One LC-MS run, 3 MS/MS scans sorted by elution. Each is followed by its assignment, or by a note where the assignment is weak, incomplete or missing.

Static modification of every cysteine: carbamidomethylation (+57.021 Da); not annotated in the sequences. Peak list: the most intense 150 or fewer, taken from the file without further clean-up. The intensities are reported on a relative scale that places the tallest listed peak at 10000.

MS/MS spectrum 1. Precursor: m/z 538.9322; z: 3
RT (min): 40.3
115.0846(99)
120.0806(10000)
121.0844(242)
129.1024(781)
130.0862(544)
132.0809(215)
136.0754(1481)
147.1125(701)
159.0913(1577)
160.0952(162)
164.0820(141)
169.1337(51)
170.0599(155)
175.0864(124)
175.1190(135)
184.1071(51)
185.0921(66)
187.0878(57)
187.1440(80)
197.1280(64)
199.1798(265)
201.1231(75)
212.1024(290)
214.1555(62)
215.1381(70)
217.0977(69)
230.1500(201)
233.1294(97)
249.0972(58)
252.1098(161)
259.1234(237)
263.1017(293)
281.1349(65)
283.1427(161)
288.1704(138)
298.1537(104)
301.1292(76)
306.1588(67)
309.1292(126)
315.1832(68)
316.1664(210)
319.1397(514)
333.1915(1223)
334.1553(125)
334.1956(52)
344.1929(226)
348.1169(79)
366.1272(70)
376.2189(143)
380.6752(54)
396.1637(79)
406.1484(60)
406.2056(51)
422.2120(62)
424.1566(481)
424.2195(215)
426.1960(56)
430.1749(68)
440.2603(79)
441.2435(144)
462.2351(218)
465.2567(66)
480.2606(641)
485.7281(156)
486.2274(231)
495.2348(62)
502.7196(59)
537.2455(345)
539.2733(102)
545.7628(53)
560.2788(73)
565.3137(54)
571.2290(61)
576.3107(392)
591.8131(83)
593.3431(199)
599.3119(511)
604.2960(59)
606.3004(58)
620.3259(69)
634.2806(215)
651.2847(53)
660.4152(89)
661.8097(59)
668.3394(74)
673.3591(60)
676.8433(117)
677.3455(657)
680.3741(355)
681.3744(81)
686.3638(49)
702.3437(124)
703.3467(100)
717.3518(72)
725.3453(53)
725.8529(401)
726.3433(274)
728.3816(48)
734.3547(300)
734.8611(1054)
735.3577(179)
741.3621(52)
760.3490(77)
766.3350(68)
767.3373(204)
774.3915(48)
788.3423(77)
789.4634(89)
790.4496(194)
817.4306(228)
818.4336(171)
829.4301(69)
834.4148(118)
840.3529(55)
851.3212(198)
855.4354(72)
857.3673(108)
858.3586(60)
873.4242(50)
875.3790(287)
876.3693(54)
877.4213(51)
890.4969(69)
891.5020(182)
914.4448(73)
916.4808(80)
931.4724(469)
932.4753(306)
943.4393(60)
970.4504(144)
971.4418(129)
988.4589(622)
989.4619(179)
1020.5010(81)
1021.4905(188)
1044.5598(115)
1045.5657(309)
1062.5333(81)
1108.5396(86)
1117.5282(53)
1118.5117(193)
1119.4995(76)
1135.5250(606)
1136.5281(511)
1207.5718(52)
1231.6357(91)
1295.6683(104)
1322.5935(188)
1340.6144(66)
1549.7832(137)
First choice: FN[+0.9840]GGGHINHSLFWK
Estimated confidence: secure, 99%
Protein match: Superoxide dismutase (SMACR_03915, A0A8S9A464)
Residues: 98-111
Organism: Sordaria macrospora
Precursor neutral mass: 1613.775 Da
Residues whose order the peaks leave open: G4-H6
Annotation: 147.1125 = y(1) | 333.1915 = y(2) | 480.2606 = y(3) | 593.3431 = y(4) | 680.3741 = y(5) | 817.4306 = y(6) | 931.4724 = y(7) | 1044.5598 = y(8) | 1295.6683 = y(11) | 676.8433 = y(12) 2+ | 734.3547 = y(13) 2+ | 263.1017 = b(2) | 571.2290 = b(6) | 1135.5250 = b(11) | 129.1024 = y(1)-H2O | 130.0862 = y(1)-NH3 | 315.1832 = y(2)-H2O | 316.1664 = y(2)-NH3 | 576.3107 = y(4)-NH3 | 914.4448 = y(7)-NH3 | 502.7196 = b(10)-H2O 2+ | 201.1231 = SL internal | 252.1098 = NH internal | 306.1588 = FW-CO internal | 309.1292 = GGGH internal | 334.1553 = FW internal | 422.2120 = GHIN internal | 120.0806 = immonium F | 159.0913 = immonium W | 121.0844 = immonium F iso1 | 160.0952 = immonium W iso1 | 334.1956 = y(2) iso1 | 681.3744 = y(5) iso1 | 818.4336 = y(6) iso1 | 932.4753 = y(7) iso1 | 1136.5281 = b(11) iso1

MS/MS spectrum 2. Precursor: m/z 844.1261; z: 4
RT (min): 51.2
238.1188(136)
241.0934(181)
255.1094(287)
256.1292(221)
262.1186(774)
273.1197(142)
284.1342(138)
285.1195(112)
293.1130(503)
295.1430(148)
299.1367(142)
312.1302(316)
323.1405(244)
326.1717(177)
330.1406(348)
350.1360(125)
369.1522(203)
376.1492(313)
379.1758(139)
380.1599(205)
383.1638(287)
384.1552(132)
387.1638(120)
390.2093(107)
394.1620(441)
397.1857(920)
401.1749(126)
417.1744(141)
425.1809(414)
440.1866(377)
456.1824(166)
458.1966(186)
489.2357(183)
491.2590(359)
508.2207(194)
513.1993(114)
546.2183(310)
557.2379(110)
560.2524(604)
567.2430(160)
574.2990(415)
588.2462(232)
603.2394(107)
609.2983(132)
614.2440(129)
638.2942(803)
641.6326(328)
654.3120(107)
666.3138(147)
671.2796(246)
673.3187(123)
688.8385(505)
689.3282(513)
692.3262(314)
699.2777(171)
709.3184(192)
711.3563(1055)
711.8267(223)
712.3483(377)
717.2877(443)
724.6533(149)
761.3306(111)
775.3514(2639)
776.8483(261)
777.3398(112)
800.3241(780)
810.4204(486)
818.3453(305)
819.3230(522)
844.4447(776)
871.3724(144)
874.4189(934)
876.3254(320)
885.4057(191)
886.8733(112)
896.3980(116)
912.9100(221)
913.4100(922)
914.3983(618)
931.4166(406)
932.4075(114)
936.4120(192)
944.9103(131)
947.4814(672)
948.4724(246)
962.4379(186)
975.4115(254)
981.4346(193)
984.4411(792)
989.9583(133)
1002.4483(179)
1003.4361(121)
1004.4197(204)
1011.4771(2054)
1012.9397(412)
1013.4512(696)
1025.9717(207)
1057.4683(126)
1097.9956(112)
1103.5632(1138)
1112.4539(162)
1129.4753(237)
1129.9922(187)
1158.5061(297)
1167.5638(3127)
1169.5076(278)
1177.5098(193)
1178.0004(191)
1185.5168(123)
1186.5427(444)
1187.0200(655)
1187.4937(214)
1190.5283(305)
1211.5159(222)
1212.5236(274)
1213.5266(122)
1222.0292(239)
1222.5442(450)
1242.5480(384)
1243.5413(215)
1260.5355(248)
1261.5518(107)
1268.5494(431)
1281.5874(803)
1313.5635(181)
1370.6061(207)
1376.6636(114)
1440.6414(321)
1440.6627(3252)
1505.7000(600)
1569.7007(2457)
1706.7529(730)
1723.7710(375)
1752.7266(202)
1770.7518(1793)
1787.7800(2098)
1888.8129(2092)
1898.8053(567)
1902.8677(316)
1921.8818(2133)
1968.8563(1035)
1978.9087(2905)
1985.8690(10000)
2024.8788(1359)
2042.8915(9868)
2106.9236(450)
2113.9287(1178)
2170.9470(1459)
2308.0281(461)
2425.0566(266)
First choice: GFGYYETIAGGSGAGPTW[+31.9898]EGTDGVHVHM[+15.9949]TNTR
Estimated confidence: probable, 90%
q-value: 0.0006
Protein match: 5-oxoprolinase (SMACR_03136, A0A8S8ZXX1)
Residues: 1162-1193
Organism: Sordaria macrospora
Precursor neutral mass: 3372.475 Da
Residues whose order the peaks leave open: G1-G3, G10-S12, T21-D22, G23-V24, N30-R32
Annotation: 390.2093 = y(3) | 491.2590 = y(4) | 638.2942 = y(5) | 775.3514 = y(6) | 874.4189 = y(7) | 1011.4771 = y(8) | 1167.5638 = y(10) | 692.3262 = y(12) 2+ | 1440.6627 = y(13) | 1569.7007 = y(14) | 1787.7800 = y(15) | 1888.8129 = y(16) | 944.9103 = y(16) 2+ | 1985.8690 = y(17) | 2042.8915 = y(18) | 2113.9287 = y(19) | 1057.4683 = y(19) 2+ | 2170.9470 = y(20) | 1222.0292 = y(24) 2+ | 262.1186 = b(3) | 425.1809 = b(4) | 588.2462 = b(5) | 717.2877 = b(6) | 818.3453 = b(7) | 931.4166 = b(8) | 1002.4483 = b(9) | 1260.5355 = b(13) | 711.3563 = y(6)-CH4SO | 379.1758 = y(6)-H2O 2+ | 810.4204 = y(7)-CH4SO | 947.4814 = y(8)-CH4SO | 1103.5632 = y(10)-CH4SO | 1376.6636 = y(13)-CH4SO | 711.8267 = y(13)-H2O 2+ | 1505.7000 = y(14)-CH4SO | 776.8483 = y(14)-NH3 2+ | 1723.7710 = y(15)-CH4SO | 1770.7518 = y(15)-NH3 | 912.9100 = y(16)-CH4SO 2+ | 936.4120 = y(16)-NH3 2+ | 1921.8818 = y(17)-CH4SO | 1968.8563 = y(17)-NH3 | 1978.9087 = y(18)-CH4SO | 2024.8788 = y(18)-H2O | 1012.9397 = y(18)-H2O 2+ | 1013.4512 = y(18)-NH3 2+ | 2308.0281 = y(23)-CH4SO | 1177.5098 = y(23)-H2O 2+ | 2425.0566 = y(24)-H2O | 699.2777 = b(6)-H2O | 800.3241 = b(7)-H2O | 913.4100 = b(8)-H2O | 984.4411 = b(9)-H2O | 1185.5168 = b(12)-H2O | 1242.5480 = b(13)-H2O | 1313.5635 = b(14)-H2O | 1370.6061 = b(15)-H2O | 397.1857 = a(4) | 560.2524 = a(5) | 238.1188 = GPT-H2O internal | 256.1292 = GPT internal | 273.1197 = AGGS internal | 293.1130 = YE internal | 376.1492 = YET-H2O internal | 384.1552 = GYY internal | 394.1620 = YET internal | 417.1744 = PTW[+31.9898] internal | 513.1993 = GYYE internal | 546.2183 = PTW[+31.9898]E internal | 603.2394 = PTW[+31.9898]EG internal | 1243.5413 = b(13)-H2O iso1

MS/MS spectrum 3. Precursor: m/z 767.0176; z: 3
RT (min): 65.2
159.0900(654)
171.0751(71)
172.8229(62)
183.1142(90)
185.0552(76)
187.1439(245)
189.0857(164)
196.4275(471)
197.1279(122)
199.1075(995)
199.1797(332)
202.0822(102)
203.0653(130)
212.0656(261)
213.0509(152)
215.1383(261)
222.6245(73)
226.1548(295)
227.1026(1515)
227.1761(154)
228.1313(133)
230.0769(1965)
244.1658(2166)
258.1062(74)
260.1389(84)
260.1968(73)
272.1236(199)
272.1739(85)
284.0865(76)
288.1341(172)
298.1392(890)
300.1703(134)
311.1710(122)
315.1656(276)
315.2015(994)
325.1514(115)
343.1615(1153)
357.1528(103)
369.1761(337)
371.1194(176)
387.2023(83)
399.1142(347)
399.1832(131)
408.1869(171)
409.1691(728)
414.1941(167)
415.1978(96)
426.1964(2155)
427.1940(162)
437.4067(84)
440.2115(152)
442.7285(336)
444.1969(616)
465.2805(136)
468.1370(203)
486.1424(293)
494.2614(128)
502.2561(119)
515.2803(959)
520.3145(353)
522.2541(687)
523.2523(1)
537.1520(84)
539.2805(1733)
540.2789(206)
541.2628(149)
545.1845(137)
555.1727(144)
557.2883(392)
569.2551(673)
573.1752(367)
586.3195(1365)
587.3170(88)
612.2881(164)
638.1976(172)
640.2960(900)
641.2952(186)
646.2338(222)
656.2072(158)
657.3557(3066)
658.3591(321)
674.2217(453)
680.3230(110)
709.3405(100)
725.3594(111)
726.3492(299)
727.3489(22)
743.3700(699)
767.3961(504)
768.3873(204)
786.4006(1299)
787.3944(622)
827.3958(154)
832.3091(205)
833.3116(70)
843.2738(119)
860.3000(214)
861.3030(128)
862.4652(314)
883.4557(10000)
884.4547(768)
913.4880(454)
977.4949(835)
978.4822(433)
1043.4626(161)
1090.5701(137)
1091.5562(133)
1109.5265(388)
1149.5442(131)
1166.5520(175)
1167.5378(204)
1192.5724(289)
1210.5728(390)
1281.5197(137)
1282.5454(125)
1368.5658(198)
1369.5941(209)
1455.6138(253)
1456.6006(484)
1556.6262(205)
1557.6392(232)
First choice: DNLTLWTSSDN[-17.0265]GEPEAAAEAPK
Estimated confidence: favoured, 65%
Precursor neutral mass: 2298.031 Da
Annotation: 244.1658 = y(2) | 315.2015 = y(3) | 222.6245 = y(4) 2+ | 515.2803 = y(5) | 586.3195 = y(6) | 657.3557 = y(7) | 786.4006 = y(8) | 883.4557 = y(9) | 1455.6138 = y(15) | 230.0769 = b(2) | 343.1615 = b(3) | 557.2883 = b(5) | 743.3700 = b(6) | 226.1548 = y(2)-H2O | 212.0656 = b(2)-H2O | 213.0509 = b(2)-NH3 | 325.1514 = b(3)-H2O | 426.1964 = b(4)-H2O | 539.2805 = b(5)-H2O | 725.3594 = b(6)-H2O | 726.3492 = b(6)-NH3 | 827.3958 = b(7)-NH3 | 202.0822 = a(2) | 315.1656 = a(3) | 171.0751 = TS-H2O internal | 185.0552 = SD-H2O internal | 187.1439 = LT-CO internal | 189.0857 = TS internal | 197.1279 = LT-H2O internal | 199.1075 = EP-CO internal | 203.0653 = SD internal | 215.1383 = LT internal | 227.1026 = EP internal | 260.1389 = WT-CO internal | 272.1236 = EAA internal | 272.1739 = LW-CO internal | 284.0865 = N[-17.0265]GE internal | 288.1341 = WT internal | 298.1392 = PEA internal | 300.1703 = LW internal | 369.1761 = PEAA internal | 399.1142 = DN[-17.0265]GE internal | 440.2115 = PEAAA internal | 569.2551 = PEAAAE internal | 159.0900 = immonium W | 540.2789 = b(5)-H2O iso1 | 658.3591 = y(7) iso1 | 727.3489 = b(6)-NH3 iso1 | 884.4547 = y(9) iso1

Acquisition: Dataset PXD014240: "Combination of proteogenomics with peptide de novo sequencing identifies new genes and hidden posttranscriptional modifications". The origin of the sample is Sordaria macrospora. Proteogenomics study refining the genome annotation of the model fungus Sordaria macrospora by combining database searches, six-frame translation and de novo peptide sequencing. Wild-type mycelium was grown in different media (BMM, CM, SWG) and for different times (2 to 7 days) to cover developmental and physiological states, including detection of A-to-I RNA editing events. Sample details: strain: R19027 (wild type); genotype: wild type; genome: PRJNA391581; material: mycelium; time: 7 days; medium: BMM liquid medium; method: trypsin digestion, pH 8. Proteins were subjected to digestion with trypsin.